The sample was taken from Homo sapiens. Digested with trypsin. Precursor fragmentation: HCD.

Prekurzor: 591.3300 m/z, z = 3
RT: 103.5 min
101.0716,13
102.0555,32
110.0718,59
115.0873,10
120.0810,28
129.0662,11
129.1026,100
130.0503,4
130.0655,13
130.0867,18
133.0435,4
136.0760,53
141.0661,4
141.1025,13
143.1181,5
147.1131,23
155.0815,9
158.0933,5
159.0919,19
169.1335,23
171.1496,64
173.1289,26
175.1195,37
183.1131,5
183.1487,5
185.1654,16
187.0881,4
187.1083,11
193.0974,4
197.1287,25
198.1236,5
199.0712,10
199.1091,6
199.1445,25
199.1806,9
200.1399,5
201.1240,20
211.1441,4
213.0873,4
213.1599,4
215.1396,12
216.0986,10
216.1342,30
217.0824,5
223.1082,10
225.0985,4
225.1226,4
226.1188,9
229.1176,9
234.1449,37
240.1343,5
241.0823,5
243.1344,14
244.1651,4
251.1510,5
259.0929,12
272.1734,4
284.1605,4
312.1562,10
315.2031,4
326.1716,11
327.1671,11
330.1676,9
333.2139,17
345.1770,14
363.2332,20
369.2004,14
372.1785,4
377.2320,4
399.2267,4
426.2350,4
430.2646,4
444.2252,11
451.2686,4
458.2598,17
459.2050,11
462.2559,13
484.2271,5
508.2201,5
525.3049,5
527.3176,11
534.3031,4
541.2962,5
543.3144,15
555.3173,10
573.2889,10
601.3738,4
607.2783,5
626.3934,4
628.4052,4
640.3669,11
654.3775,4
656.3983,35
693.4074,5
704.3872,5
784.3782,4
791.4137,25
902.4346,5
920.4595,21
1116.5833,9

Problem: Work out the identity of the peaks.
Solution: 102.06 = E immonium, 129.10 = y1-H2O, 130.09 = y1-NH3, 147.11 = y1, 171.15 = a2, 199.14 = b2, 216.13 = y2-H2O, 234.14 = y2, 312.16 = internal ESI-H2O, 315.20 = y3-H2O, 326.17 = internal PVE, 327.17 = internal SKE-H2O, 330.17 = internal ESI, 333.21 = y3, 345.18 = internal SKE, 372.18 = internal IEE, 377.23 = b7^2+, 458.26 = internal SKEI, 462.26 = y4, 525.30 = b5-H2O, 543.31 = b5, 573.29 = y5-H2O, 628.41 = a6, 656.40 = b6, 704.39 = y6, 791.41 = y7, 920.46 = y8, 1116.58 = y10

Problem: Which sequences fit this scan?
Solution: VVSKEIPVESIEEVSK
Assignment confidence: very strong

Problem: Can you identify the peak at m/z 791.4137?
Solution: Peak at m/z 791.4137, assigned y7: the last 7 residues (SIEEVSK), charge 1+.